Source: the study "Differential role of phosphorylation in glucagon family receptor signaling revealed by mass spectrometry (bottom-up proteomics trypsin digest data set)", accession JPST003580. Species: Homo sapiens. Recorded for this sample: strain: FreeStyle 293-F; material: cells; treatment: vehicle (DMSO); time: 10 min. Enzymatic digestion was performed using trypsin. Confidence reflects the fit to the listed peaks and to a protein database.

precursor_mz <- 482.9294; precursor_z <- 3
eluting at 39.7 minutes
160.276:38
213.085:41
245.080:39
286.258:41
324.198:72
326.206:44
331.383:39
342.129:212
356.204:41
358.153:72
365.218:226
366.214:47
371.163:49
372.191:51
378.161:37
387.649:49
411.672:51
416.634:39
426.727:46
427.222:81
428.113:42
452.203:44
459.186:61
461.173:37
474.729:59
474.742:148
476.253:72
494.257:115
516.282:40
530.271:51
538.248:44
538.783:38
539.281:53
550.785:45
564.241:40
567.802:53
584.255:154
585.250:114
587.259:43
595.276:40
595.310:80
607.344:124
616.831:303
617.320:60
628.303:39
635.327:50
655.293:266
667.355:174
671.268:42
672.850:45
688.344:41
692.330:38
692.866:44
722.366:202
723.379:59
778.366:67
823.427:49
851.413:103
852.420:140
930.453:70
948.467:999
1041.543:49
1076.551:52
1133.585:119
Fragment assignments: {"y8": 948.467, "y11^2+": 616.831, "int. PEDIEA": 655.293, "y3": 365.218, "int. PED": 342.129, "y6": 722.366, "y12^2+": 667.355, "int. PEDIE": 584.255, "y8^2+": 474.742, "y5": 607.344, "y10": 1133.585, "y4": 494.257, "y7": 851.413, "y4-18": 476.253, "y8-18": 930.453, "y9": 1076.551, "y9-17^2+": 530.271, "b8-17": 823.427, "y9^2+": 538.783}
Shortlist: {"ITVGKPEDIEAFK": "very high"}
Elemental formula: C66H107N15O21; Theoretical neutral mass: 1445.7766 Da; Precursor mass error: -7.1 ppm; Intensity explained: 60%; Cleavages seen: 10 of 12; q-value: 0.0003; Protein match: Dihydrolipoyllysine-residue acetyltransferase component of pyruvate dehydrogenase complex, mitochondrial (DLAT, P10515); Location: 165-177; Order not fixed by the main ion series: A11-K13